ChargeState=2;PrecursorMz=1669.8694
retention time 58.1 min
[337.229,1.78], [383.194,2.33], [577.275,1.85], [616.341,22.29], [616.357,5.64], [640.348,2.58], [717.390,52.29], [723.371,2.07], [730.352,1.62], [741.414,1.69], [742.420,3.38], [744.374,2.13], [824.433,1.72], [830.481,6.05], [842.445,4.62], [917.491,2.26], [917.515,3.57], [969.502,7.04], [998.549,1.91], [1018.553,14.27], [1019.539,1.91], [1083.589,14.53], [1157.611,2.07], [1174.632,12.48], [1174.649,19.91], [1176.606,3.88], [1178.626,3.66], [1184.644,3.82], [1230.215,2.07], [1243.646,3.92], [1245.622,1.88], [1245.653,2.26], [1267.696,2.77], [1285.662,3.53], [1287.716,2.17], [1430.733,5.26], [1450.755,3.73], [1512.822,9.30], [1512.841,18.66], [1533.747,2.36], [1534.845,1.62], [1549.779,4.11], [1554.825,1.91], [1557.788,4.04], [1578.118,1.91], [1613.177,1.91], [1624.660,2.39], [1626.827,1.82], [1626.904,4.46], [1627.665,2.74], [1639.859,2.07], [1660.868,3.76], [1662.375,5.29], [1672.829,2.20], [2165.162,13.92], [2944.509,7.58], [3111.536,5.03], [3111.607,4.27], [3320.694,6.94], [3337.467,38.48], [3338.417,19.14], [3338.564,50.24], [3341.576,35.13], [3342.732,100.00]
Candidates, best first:
1. NLPALMTTQITTYTYNPQIGVTSITPTSGVR - firm, 99%
Modified residues: none
Formula: C147H240N38O48S
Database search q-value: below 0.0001
Protein: RHS repeat protein (D1632_15390, A0A3M7L862)
Order not shown by the fragments: N1-L2, P3-M6, Q9-I10, Y13-T14, P17-Q18, G20-V21, P26-R31
Peak identities:
616.341 y6
717.390 y7
830.481 y8
917.515 y9
1018.553 y10
1174.649 y12
1287.716 y13
1512.841 y15
1626.904 y16
3111.607 y29
640.348 b6
842.445 b8
1083.589 b10
1184.644 b11
1285.662 b12
1549.779 b14
1157.611 y12-17
1176.606 y22-17^2+
824.433 b8-18
1267.696 b12-18
1430.733 b13-18
1660.868 prec-18^2+

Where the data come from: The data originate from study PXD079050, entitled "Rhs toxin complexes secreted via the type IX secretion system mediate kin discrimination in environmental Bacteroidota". The origin of the sample is Chryseobacterium nematophagum. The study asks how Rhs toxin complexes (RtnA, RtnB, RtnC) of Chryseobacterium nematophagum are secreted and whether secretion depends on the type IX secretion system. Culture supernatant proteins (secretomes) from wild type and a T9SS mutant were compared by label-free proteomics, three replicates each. Recorded for this sample: material: culture supernatant (secreted proteins); genotype: wild type; time: overnight culture; extract: TCA precipitation. The digest was prepared with trypsin. Acquisition was done on timsTOF HT.